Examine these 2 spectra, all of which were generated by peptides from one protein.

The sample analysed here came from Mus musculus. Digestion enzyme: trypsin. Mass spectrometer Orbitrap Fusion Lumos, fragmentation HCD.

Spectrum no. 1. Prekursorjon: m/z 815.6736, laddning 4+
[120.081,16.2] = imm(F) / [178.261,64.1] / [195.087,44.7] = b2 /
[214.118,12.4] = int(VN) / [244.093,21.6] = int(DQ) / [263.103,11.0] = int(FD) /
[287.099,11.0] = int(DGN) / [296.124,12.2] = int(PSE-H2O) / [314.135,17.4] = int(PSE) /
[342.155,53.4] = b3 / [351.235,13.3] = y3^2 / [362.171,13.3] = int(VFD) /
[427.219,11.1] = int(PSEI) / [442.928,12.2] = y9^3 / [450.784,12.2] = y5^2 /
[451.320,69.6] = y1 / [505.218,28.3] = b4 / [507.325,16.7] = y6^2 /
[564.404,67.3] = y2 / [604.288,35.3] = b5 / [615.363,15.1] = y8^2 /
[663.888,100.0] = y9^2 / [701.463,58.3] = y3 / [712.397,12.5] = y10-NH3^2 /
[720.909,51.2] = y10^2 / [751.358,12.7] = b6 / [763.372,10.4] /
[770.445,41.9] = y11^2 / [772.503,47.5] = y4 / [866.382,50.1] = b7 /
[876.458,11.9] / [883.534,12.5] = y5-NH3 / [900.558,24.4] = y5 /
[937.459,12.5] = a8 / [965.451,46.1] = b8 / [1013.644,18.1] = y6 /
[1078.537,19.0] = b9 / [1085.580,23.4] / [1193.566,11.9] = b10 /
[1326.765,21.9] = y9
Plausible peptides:
1) GHFYVFDVLDQDGNIVNPSEIQAHLK(tmtpro) - 99%

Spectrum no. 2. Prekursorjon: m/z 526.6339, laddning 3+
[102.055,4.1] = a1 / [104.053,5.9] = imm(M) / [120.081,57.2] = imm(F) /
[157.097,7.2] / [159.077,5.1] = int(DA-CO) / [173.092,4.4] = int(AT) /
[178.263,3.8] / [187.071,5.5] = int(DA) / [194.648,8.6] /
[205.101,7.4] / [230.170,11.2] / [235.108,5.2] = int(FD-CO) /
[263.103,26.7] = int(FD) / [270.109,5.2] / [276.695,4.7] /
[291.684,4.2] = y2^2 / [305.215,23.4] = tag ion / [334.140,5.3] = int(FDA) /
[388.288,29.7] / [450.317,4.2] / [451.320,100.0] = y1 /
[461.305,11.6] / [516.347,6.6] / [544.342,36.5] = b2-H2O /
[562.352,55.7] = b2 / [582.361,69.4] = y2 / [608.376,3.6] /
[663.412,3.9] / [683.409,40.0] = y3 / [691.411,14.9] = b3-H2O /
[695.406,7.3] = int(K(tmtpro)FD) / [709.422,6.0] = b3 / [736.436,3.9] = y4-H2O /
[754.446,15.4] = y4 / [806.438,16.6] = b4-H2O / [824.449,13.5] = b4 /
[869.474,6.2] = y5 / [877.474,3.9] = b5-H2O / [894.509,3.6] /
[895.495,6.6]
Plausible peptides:
1) EK(tmtpro)FDATMK(tmtpro) - 99%

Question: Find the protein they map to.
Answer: Carnitine O-palmitoyltransferase 2, mitochondrial (Cpt2, P52825).

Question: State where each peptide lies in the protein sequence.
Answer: GHFYVFDVLDQDGNIVNPSEIQAHLK (249-274), EKFDATMK (432-439).

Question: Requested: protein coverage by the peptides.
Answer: The peptides cover 34 of the 658 residues, i.e. 5%.